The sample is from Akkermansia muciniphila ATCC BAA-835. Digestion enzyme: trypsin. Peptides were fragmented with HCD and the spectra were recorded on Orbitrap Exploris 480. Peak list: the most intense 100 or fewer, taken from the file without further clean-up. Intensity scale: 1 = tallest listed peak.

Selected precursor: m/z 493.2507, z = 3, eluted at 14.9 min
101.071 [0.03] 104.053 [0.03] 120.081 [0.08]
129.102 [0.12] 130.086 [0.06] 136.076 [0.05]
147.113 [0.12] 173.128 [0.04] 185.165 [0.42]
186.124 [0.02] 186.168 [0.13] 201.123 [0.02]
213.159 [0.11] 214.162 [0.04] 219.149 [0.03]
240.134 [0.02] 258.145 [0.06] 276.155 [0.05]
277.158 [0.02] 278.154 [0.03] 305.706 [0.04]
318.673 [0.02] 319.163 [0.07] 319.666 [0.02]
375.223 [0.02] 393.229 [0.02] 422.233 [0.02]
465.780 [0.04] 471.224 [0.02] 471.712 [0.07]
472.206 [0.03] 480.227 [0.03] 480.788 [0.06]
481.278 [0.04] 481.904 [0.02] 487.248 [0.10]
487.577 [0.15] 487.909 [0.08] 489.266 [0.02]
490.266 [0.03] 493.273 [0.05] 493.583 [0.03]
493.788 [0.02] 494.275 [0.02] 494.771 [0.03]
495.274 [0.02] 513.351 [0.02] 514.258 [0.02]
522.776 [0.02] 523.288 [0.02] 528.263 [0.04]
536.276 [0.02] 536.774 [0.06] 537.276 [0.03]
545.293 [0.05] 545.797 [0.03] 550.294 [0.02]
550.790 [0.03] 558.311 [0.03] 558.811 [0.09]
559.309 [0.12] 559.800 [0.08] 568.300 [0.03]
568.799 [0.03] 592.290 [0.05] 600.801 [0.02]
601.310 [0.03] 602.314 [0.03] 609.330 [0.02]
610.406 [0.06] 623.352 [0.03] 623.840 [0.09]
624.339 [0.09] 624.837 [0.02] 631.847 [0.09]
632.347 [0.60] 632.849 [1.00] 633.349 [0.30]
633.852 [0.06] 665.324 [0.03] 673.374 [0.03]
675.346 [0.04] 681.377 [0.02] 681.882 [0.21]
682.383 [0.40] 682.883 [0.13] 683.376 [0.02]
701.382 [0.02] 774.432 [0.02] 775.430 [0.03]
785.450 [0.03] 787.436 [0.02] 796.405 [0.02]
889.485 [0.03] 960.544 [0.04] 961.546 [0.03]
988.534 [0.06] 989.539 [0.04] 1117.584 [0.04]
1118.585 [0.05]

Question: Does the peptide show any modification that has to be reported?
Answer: Modifications to report: none.

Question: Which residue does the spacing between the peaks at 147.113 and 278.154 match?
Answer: The separation is 131.041, consistent with methionine (M) at residue mass 131.040.

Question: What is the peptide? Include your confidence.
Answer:
#1 QYRPHYNIQMK - high

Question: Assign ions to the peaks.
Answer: {"147.113": "y1+", "278.154": "y2+", "796.405": "y6+", "675.346": "y10++", "480.227": "b7++", "536.774": "b8++", "600.801": "b9++", "129.102": "y1-H2O+", "130.086": "y1-NH3+", "528.263": "b4-NH3+", "665.324": "b5-NH3+", "471.224": "b7-H2O++", "471.712": "b7-NH3++", "592.290": "b9-NH3++", "101.071": "a1+", "487.248": "precursor-H2O+++", "487.577": "precursor-NH3+++", "104.053": "imm(M)", "136.076": "imm(Y)", "487.909": "precursor-NH3+++ isotope", "537.276": "b8++ isotope"}

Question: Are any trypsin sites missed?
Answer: Count: 0.